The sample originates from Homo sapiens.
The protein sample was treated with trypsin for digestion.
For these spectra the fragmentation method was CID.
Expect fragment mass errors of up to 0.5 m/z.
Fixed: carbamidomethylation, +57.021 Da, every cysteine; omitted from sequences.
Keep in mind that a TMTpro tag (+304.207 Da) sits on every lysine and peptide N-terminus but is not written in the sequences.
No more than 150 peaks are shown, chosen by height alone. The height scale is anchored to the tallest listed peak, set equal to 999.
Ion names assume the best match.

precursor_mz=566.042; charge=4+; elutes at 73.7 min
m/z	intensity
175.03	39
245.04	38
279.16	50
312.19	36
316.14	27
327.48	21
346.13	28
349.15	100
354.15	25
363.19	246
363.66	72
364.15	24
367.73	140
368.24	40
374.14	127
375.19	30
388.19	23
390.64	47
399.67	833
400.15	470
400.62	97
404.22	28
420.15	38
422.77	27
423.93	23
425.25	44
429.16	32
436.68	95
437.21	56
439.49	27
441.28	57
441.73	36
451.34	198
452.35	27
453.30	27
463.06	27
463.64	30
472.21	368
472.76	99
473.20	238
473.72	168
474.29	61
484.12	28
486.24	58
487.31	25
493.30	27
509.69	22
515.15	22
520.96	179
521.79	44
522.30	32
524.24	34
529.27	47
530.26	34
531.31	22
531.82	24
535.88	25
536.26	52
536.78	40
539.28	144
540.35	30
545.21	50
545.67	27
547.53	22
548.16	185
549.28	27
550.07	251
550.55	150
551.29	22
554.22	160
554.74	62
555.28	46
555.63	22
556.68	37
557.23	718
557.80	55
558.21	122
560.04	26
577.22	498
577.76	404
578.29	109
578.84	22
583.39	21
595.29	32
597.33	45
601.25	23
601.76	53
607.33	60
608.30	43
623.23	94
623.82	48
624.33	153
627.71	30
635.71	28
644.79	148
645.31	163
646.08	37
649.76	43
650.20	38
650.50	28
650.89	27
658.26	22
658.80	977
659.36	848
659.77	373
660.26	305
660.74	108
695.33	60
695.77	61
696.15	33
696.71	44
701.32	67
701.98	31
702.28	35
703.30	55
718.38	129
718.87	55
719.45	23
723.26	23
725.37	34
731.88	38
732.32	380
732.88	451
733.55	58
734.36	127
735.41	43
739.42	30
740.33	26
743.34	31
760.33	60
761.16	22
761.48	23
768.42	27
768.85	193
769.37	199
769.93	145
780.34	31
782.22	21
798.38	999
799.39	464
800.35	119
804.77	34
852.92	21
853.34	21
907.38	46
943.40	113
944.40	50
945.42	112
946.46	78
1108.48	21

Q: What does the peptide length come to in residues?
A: Length: 16 residues.

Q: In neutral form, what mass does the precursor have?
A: 2260.139 Da; that is (m/z − 1.00728) times 4.

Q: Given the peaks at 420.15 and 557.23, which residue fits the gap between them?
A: The residue mass of histidine (H) is 137.06, which matches the gap of 137.08.

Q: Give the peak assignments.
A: y1 (175.03), y2 (312.19), y3 (425.25), y4 (554.22), y5 (701.32), y6 (798.38), y6^2 (399.67), y7 (945.42), y8 (1108.48), y12^2 (769.37), b1 (420.15), b2 (557.23), b4 (725.37), b4^2 (363.19), b5^2 (436.68), b6 (943.40), b6^2 (472.21), b7^2 (520.96), b8^2 (577.22), b9^2 (658.80), b10^2 (732.88), b2-H2O (539.28), b2-H2O 13C (540.35), y6 13C (799.39), b6 13C (944.40), y7 13C (946.46)

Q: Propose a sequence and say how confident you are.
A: DHPAFAPLYFPM(ox)ELHR
Confidence: firm